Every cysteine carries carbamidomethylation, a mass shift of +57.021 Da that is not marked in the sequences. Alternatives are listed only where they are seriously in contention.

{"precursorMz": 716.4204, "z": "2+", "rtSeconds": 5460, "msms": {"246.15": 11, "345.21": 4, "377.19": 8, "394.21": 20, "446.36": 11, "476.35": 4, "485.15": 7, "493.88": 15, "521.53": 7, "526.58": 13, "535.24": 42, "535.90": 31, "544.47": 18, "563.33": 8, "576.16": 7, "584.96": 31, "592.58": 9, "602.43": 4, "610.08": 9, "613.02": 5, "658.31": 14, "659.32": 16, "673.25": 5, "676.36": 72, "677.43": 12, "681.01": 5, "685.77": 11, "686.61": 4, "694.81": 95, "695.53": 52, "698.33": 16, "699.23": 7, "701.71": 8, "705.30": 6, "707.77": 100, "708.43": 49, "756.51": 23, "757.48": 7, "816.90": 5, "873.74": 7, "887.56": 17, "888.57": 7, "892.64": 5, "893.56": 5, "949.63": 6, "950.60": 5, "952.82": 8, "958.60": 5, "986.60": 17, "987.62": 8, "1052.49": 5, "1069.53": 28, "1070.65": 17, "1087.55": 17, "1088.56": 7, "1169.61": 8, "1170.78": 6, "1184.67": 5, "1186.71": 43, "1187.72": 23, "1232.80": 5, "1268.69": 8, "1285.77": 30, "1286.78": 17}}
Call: [Carbamyl]-RLYSLPNVTVVK
Probability: 70%
Marked peaks:
246.15 → y2
345.21 → y3
446.36 → y4
476.35 → b3
493.88 → b8^2
535.24 → a4 or b9-18^2
544.47 → b9^2
563.33 → b4
658.31 → b5-18
659.32 → b5-17 or y6
676.36 → b5
677.43 → b5 M+1
707.77 → precursor-18^2
756.51 → y7
757.48 → y7 M+1
887.56 → b7
888.57 → b7 M+1
958.60 → a8
986.60 → b8
987.62 → b8 M+1
1069.53 → b9-18
1087.55 → b9
1088.56 → b9 M+1
1169.61 → b10-17
1170.78 → b10-17 M+1
1186.71 → b10
1187.72 → b10 M+1
1232.80 → y11
1268.69 → b11-17
1285.77 → b11
1286.78 → b11 M+1

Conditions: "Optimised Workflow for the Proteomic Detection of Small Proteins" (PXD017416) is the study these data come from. Organism: Bacillus subtilis subsp. subtilis str. 168. The protease used was trypsin. Spectra were acquired by CID fragmentation. Fragments were measured at unit resolution, so match them within 0.5 m/z.